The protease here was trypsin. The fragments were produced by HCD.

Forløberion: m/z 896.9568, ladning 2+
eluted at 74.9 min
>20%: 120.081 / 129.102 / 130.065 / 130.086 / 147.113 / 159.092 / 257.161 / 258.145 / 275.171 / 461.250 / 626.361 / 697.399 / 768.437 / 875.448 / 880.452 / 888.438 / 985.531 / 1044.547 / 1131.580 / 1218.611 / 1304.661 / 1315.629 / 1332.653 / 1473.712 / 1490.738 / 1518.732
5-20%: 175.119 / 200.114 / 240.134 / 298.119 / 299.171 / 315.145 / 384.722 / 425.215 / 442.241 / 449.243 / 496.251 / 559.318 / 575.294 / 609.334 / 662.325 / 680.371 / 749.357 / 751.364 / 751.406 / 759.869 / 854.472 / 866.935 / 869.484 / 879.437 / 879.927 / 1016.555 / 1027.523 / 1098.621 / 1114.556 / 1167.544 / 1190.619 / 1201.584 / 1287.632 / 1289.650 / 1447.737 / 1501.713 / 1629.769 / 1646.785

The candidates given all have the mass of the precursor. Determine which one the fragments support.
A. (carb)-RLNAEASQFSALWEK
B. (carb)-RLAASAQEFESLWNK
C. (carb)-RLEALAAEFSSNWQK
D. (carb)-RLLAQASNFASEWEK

Answer: C
Matches among the b and y ions: 4 for A, 3 for B, 21 for C and 6 for D.

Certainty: 99%
Labelled peaks:
mz,ion
120.081,F immonium
129.102,y1-H2O
130.086,y1-NH3
147.113,y1
159.092,W immonium
200.114,b1
257.161,y2-H2O
258.145,y2-NH3
275.171,y2
315.145,internal-WQ
384.722,b7++
425.215,b3-NH3
442.241,b3
449.243,b8++
461.250,y3
496.251,b4-NH3
575.294,y4
609.334,b5-NH3
626.361,b5
662.325,y5
680.371,b6-NH3
697.399,b6
749.357,y6
751.364,b13-NH3++
751.406,b7-NH3
759.869,b13++
768.437,b7
880.452,b8-NH3
888.438,prec-NH3++
1016.555,a9
1027.523,b9-NH3
1044.547,b9
1114.556,b10-NH3
1131.580,b10
1167.544,y10
1190.619,a11
1201.584,b11-NH3
1218.611,b11
1304.661,a12
1315.629,b12-NH3
1332.653,b12
1490.738,a13
1501.713,b13-NH3
1518.732,b13
1629.769,b14-NH3
1646.785,b14